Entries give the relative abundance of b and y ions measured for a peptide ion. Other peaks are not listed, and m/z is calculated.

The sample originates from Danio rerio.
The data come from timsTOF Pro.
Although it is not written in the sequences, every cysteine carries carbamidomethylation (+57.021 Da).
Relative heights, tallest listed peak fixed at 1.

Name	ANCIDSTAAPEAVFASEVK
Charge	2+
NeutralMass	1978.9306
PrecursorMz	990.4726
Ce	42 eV
850.467 Th / 1.00 "y8"
574.229 Th / 0.95 "b5"
680.361 Th / 0.92 "y6"
1076.562 Th / 0.92 "y10"
246.181 Th / 0.87 "y2"
346.118 Th / 0.80 "b3"
661.261 Th / 0.80 "b6"
904.383 Th / 0.67 "b9"
1319.684 Th / 0.49 "y13"
979.509 Th / 0.45 "y9"
1147.599 Th / 0.39 "y11"
459.202 Th / 0.37 "b4"
533.293 Th / 0.32 "y5"
462.256 Th / 0.30 "y4"
779.430 Th / 0.30 "y7"
762.309 Th / 0.29 "b7"
1130.478 Th / 0.28 "b11"
375.224 Th / 0.26 "y3"
833.346 Th / 0.14 "b8"
1218.636 Th / 0.12 "y12"
1300.584 Th / 0.12 "b13"
1521.743 Th / 0.12 "y15"
$$$$

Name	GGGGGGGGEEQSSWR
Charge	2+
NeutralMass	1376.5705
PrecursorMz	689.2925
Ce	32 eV
792.363 Th / 1.00 "y6"
586.222 Th / 0.93 "b9"
843.323 Th / 0.89 "b11"
286.115 Th / 0.83 "b5"
663.321 Th / 0.74 "y5"
535.262 Th / 0.72 "y4"
1206.513 Th / 0.70 "y12"
343.136 Th / 0.61 "b6"
1092.470 Th / 0.59 "y10"
229.093 Th / 0.57 "b4"
448.230 Th / 0.54 "y3"
921.406 Th / 0.54 "y7"
400.158 Th / 0.46 "b7"
457.179 Th / 0.41 "b8"
978.428 Th / 0.41 "y8"
361.198 Th / 0.39 "y2"
1035.449 Th / 0.37 "y9"
930.355 Th / 0.19 "b12"
1320.556 Th / 0.17 "y14"
$$$$

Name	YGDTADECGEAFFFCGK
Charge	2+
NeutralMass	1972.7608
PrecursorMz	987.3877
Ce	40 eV
511.233 Th / 1.00 "y4"
658.302 Th / 0.56 "y5"
1062.471 Th / 0.50 "y9"
623.231 Th / 0.42 "b6"
1169.405 Th / 0.40 "b11"
508.204 Th / 0.38 "b5"
876.407 Th / 0.37 "y7"
1005.450 Th / 0.35 "y8"
336.119 Th / 0.33 "b3"
805.370 Th / 0.28 "y6"
912.304 Th / 0.28 "b8"
364.165 Th / 0.26 "y3"
1098.368 Th / 0.23 "b10"
1466.572 Th / 0.21 "y12"
437.167 Th / 0.18 "b4"
752.273 Th / 0.16 "b7"
1222.502 Th / 0.16 "y10"
1316.474 Th / 0.07 "b12"
1351.545 Th / 0.07 "y11"
969.325 Th / 0.06 "b9"
1463.542 Th / 0.06 "b13"
$$$$